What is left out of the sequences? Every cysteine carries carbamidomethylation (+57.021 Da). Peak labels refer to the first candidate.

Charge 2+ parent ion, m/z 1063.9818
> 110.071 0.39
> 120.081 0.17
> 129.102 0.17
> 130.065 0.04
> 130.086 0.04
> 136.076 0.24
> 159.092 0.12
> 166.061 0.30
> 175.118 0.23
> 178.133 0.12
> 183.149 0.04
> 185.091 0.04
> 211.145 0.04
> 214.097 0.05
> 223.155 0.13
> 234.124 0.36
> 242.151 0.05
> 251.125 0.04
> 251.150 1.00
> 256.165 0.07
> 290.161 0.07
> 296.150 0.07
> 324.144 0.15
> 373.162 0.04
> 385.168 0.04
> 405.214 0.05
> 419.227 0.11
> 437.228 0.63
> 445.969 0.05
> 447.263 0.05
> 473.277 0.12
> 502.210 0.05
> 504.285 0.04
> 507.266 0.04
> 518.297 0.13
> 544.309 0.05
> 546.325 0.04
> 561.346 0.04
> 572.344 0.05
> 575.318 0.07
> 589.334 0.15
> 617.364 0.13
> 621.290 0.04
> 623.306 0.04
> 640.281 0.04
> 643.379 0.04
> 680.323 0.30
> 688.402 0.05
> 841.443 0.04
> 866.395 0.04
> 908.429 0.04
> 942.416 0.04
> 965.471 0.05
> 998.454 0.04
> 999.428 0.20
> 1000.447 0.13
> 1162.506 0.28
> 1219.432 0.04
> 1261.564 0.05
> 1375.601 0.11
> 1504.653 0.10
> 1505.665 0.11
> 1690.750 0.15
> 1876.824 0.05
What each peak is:
110.071,imm H
120.081,imm F
136.076,imm Y
159.092,imm W
175.118,y_1
223.155,a_2
251.150,b_2
296.150,int(HW-CO)
324.144,int(HW)
437.228,b_3
502.210,int(WWE)
623.306,b_4
680.323,y_5
866.395,b_6
942.416,y_7
965.471,b_7
998.454,y_15-H2O²⁺
999.428,y_8
1162.506,y_9
1261.564,y_10
1375.601,y_11
1504.653,y_12
1505.665,y_12+i
1690.750,y_13
1876.824,y_14
Candidate peptides:
  IHWWENVYGFDMTCIR, almost certain, 99%
Mods: only the fixed ones; Formula: C98H135N25O25S2; Calculated mass: 2125.9502 Da; Mass error: -0.6 ppm; Intensity explained: 61%; Backbone bonds with an ion: 10 of 15; Order not shown by the fragments: I1-H2, F10-D11, M12-I15

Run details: This one is from Homo sapiens. Proteins were subjected to digestion with trypsin. The data were collected using HCD fragmentation.